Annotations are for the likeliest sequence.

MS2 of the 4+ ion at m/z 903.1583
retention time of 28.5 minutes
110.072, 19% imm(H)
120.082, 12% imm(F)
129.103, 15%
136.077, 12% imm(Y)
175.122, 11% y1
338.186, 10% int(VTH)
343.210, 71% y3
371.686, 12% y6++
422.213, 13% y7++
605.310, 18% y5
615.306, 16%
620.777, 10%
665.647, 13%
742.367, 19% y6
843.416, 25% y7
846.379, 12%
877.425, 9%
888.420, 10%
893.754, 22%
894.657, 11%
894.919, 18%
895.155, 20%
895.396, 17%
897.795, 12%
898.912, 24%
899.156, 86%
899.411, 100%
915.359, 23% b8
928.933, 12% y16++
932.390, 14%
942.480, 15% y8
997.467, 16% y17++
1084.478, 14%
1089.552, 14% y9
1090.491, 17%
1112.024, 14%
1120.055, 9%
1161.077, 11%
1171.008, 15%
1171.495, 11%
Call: (pyro)-QTSEHYADPQTM(ox)IDHSSQNSTYFVTHFDPAR
Probability correct: 0.90
Alternatives: none
Elemental formula: C156H221N43O55S
Explained intensity: 38%
Backbone bonds with an ion: 10 of 30
Stretches of unproven order: Q1-D8, P9-D14, S16-Y22, F27-D28, P29-A30

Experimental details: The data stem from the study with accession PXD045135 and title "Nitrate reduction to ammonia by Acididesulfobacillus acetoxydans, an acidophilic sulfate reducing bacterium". The sample was sourced from Acididesulfobacillus acetoxydans. Digestion was done with trypsin. Acquisition: HCD on Orbitrap Exploris 480.